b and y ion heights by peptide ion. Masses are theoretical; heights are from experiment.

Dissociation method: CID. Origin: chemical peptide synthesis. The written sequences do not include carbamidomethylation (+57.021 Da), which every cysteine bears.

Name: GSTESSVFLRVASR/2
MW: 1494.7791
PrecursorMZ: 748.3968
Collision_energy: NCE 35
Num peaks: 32
246.108 1 b3
262.151 5 y2
333.188 8 y3
375.151 2 b4
424.759 4 y7^2+
432.257 17 y4
462.183 3 b5
474.293 5 y8^2+
517.809 4 y9^2+
549.215 3 b6
561.325 100 y10^2+
582.306 3 b11^2+
588.358 4 y5
617.825 5 b12^2+
625.846 9 y11^2+
648.284 5 b7
661.341 3 b13^2+
676.370 11 y12^2+
701.442 5 y6
719.886 8 y13^2+
795.352 2 b8
848.510 7 y7
908.436 1 b9
947.578 5 y8
1034.611 3 y9
1064.537 14 b10
1121.643 2 y10
1163.605 9 b11
1234.643 14 b12
1250.685 2 y11
1321.675 20 b13
1351.733 1 y12

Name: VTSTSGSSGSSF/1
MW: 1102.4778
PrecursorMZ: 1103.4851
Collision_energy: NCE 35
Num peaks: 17
340.150 4 y3
389.203 1 b4
397.172 2 y4
476.235 2 b5
484.204 11 y5
533.257 5 b6
571.236 19 y6
620.289 13 b7
628.257 46 y7
707.321 15 b8
715.289 60 y8
764.342 20 b9
816.337 54 y9
851.374 41 b10
903.369 100 y10
938.406 50 b11
1004.417 9 y11

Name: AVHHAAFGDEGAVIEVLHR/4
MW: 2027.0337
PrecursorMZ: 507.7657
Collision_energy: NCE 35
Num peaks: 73
171.113 2 b2
172.761 1 b5^3+
175.119 2 y1
175.448 2 y4^3+
213.135 2 y3^2+
218.462 1 y5^3+
223.119 1 b4^2+
245.463 2 b7^3+
256.157 1 y6^3+
258.638 3 b5^2+
262.669 2 y4^2+
264.470 1 b8^3+
289.180 1 y7^3+
294.156 18 b6^2+
308.172 1 b3
312.178 7 y2
327.190 2 y5^2+
367.690 14 b7^2+
374.880 1 y10^3+
383.732 9 y6^2+
388.512 1 b12^3+
396.201 8 b8^2+
413.223 2 y11^3+
421.535 1 b13^3+
425.262 11 y3
432.230 2 y12^3+
433.266 6 y7^2+
445.231 4 b4
453.714 13 b9^2+
459.230 1 b14^3+
468.785 3 y8^2+
481.253 27 y13^3+
497.296 18 y9^2+
502.244 1 b15^3+
516.268 4 b5
518.236 5 b10^2+
524.330 11 y4
528.611 1 y15^3+
535.267 1 b16^3+
546.747 8 b11^2+
561.817 5 y10^2+
574.297 10 y16^3+
582.265 20 b12^2+
587.305 14 b6
619.330 8 y11^2+
619.983 100 y17^3+
631.799 16 b13^2+
647.841 29 y12^2+
653.006 20 y18^3+
653.373 20 y5
688.341 7 b14^2+
721.375 49 y13^2+
734.373 4 b7
752.863 12 b15^2+
756.894 5 y14^2+
766.457 9 y6
791.395 2 b8
792.412 5 y15^2+
802.397 5 b16^2+
858.939 1 b17^2+
860.942 1 y16^2+
865.525 2 y7
906.422 1 b9
927.468 1 b18^2+
929.471 1 y17^2+
936.562 1 y8
979.006 1 y18^2+
993.584 1 y9
1035.464 1 b10
1092.486 1 b11
1122.627 1 y10
1163.523 1 b12
1262.591 1 b13

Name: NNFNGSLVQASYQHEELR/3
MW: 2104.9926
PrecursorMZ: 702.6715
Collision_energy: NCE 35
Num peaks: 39
209.126 1 y3^2+
229.093 5 b2
288.203 2 y2
342.177 4 y5^2+
376.162 10 b3
406.206 1 y6^2+
417.246 1 y3
487.738 1 y7^2+
490.204 3 b4
531.254 3 y8^2+
546.288 1 y4
547.226 1 b5
566.773 5 y9^2+
630.802 11 y10^2+
634.258 1 b6
680.336 22 y11^2+
683.347 2 y5
736.878 13 y12^2+
747.342 1 b7
780.394 10 y13^2+
780.863 10 b14^2+
808.905 42 y14^2+
811.406 2 y6
845.384 1 b15^2+
846.410 1 b8
865.926 100 y15^2+
909.906 2 b16^2+
939.461 89 y16^2+
966.448 1 b17^2+
974.469 1 y7
996.482 2 y17^2+
1045.506 1 b10
1061.501 1 y8
1132.538 1 y9
1260.597 1 y10
1295.601 1 b12
1359.665 1 y11
1423.660 1 b13
1560.719 1 b14

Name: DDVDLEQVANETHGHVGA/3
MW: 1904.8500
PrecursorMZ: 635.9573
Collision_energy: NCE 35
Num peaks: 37
192.106 1 y4^2+
231.061 4 b2
246.145 1 y3
289.146 1 y6^2+
330.130 5 b3
339.670 1 y7^2+
383.204 1 y4
404.191 1 y8^2+
440.225 1 y5
445.157 4 b4
461.212 4 y9^2+
496.731 7 y10^2+
546.265 7 y11^2+
558.241 7 b5
577.284 5 y6
610.294 15 y12^2+
674.816 35 y13^2+
678.332 1 y7
687.283 3 b6
731.358 13 y14^2+
762.334 1 b14^2+
788.871 100 y15^2+
807.374 1 y8
815.342 2 b7
830.864 2 b15^2+
838.405 58 y16^2+
880.398 1 b16^2+
908.908 1 b17^2+
914.410 2 b8
921.417 1 y9
985.447 2 b9
992.454 1 y10
1091.523 1 y11
1099.490 1 b10
1219.581 1 y12
1228.533 1 b11
1329.580 1 b12

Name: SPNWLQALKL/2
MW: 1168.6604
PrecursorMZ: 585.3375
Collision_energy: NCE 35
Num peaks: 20
185.092 3 b2
260.197 51 y2
299.135 3 b3
343.234 1 y6^2+
373.281 9 y3
436.274 7 y7^2+
444.318 24 y4
485.214 21 b4
493.295 13 y8^2+
519.790 27 b9^2+
541.821 27 y9^2+
572.377 26 y5
598.298 13 b5
685.461 44 y6
726.357 21 b6
797.394 14 b7
871.540 20 y7
910.478 100 b8
985.583 13 y8
1038.573 6 b9

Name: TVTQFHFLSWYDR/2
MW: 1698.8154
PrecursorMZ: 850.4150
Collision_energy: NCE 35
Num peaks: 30
290.146 2 y2
302.171 2 b3
420.206 1 y6^2+
430.230 3 b4
431.216 1 b7^2+
453.209 10 y3
531.274 1 b9^2+
562.270 7 y8^2+
577.298 7 b5
624.314 1 b10^2+
635.804 4 y9^2+
639.289 16 y4
699.833 4 y10^2+
714.357 20 b6
726.321 49 y5
750.357 100 y11^2+
763.359 1 b12^2+
799.891 2 y12^2+
839.405 38 y6
861.425 11 b7
974.509 21 b8
986.473 59 y7
1061.542 6 b9
1123.532 70 y8
1247.621 4 b10
1270.600 31 y9
1398.659 5 y10
1410.684 3 b11
1499.707 7 y11
1525.711 11 b12

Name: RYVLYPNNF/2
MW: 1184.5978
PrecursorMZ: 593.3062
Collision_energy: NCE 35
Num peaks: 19
166.086 1 y1
266.666 1 b4^2+
280.129 2 y2
320.172 1 b2
394.172 1 y3
396.724 1 b6^2+
419.240 5 b3
453.745 1 b7^2+
491.225 90 y4
510.767 20 b8^2+
532.324 18 b4
654.288 13 y5
695.388 100 b5
767.372 4 y6
792.440 1 b6
866.441 1 y7
906.483 5 b7
1020.526 3 b8
1029.504 1 y8

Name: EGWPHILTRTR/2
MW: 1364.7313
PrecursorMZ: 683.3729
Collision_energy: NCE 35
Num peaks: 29
276.167 2 y2
304.135 1 b5^2+
323.703 1 y5^2+
360.677 1 b6^2+
373.151 2 b3
380.245 1 y6^2+
417.219 1 b7^2+
432.268 2 y3
448.775 2 y7^2+
467.743 6 b8^2+
470.203 1 b4
497.301 39 y8^2+
533.315 3 y4
545.793 1 b9^2+
590.341 9 y9^2+
596.317 4 b10^2+
607.262 3 b5
618.852 100 y10^2+
646.399 9 y5
720.346 5 b6
759.484 5 y6
833.430 2 b7
896.542 2 y7
934.478 2 b8
993.595 4 y8
1090.579 2 b9
1179.675 1 y9
1191.627 5 b10
1236.696 1 y10

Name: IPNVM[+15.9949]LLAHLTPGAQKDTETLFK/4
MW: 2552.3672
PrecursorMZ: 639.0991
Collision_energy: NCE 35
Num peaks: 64
204.136 1 y3^2+
211.144 1 b2
294.181 2 y2
319.181 1 y5^2+
325.187 2 b3
327.847 1 y8^3+
370.533 1 y9^3+
394.212 1 y10^3+
407.265 1 y3
413.219 2 y11^3+
424.255 2 b4
427.219 2 y7^2+
445.570 2 y12^3+
479.252 2 y13^3+
491.266 3 y8^2+
503.281 20 b9^2+
508.313 10 y4
516.947 3 y14^3+
555.295 7 y9^2+
559.823 4 b10^2+
562.633 14 y15^3+
567.655 9 b16^3+
571.291 24 b5
586.312 13 y16^3+
590.814 10 y10^2+
610.347 100 b11^2+
619.325 6 y11^2+
624.007 13 y17^3+
639.680 1 b18^3+
658.873 4 b12^2+
667.851 11 y12^2+
684.375 4 b6
687.384 5 b13^2+
710.714 16 y19^3+
716.377 4 b20^3+
718.375 14 y13^2+
722.903 10 b14^2+
738.403 6 y6
743.736 7 y20^3+
774.917 12 y14^2+
781.751 61 y21^3+
786.932 4 b15^2+
797.459 4 b7
814.102 74 y22^3+
843.446 11 y15^2+
850.979 5 b16^2+
853.430 15 y7
868.496 3 b8
878.965 5 y16^2+
908.493 5 b17^2+
935.507 1 y17^2+
959.017 1 b18^2+
981.525 3 y8
1005.555 1 b9
1023.538 1 b19^2+
1065.567 2 y19^2+
1074.062 1 b20^2+
1109.584 2 y9
1130.604 2 b21^2+
1180.621 1 y10
1219.687 2 b11
1220.649 1 y22^2+
1316.740 1 b12
1334.695 1 y12